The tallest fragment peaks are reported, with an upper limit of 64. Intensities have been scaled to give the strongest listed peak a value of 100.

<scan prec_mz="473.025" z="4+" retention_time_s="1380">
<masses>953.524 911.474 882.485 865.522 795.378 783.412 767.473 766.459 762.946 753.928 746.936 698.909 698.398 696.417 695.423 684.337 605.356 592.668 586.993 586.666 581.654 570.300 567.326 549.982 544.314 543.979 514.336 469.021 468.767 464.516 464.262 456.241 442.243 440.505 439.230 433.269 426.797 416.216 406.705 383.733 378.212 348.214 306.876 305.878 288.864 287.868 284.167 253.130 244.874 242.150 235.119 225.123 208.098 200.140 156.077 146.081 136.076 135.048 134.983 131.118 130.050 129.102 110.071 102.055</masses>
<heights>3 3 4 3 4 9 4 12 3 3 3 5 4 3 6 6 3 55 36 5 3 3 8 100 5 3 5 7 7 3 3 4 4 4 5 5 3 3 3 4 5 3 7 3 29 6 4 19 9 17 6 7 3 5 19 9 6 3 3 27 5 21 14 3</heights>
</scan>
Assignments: 156.077 y1 | 253.130 y2 | 439.230 y4 | 567.326 y5 | 284.167 y5++ | 695.423 y6 | 348.214 y6++ | 766.459 y7 | 383.733 y7++ | 865.522 y8 | 433.269 y8++ | 549.982 y15+++ | 592.668 y16+++ | 242.150 b2 | 696.417 b6 | 235.119 y2-H2O | 225.123 b2-NH3 | 468.767 prec-NH3++++ | 200.140 internal AK | 110.071 imm H | 469.021 prec-NH3++++ isotope
Call: LQGQRLDNVVAKKSVPH, 99%
Modifications: none
Formula: C82H141N27O24
Monoisotopic mass: 1888.0643 Da
Intensity explained: 53%
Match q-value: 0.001
Protein: Neuroendocrine protein 7B2 (SCG5, P05408)
Precursor neutral mass: 1888.071 Da

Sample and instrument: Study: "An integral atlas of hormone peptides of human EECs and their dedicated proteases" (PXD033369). organism=Homo sapiens. The sample: genotype: CPE knockout. No digest: the peptides were measured without adding a protease. MS/MS acquired on Orbitrap Exploris 480.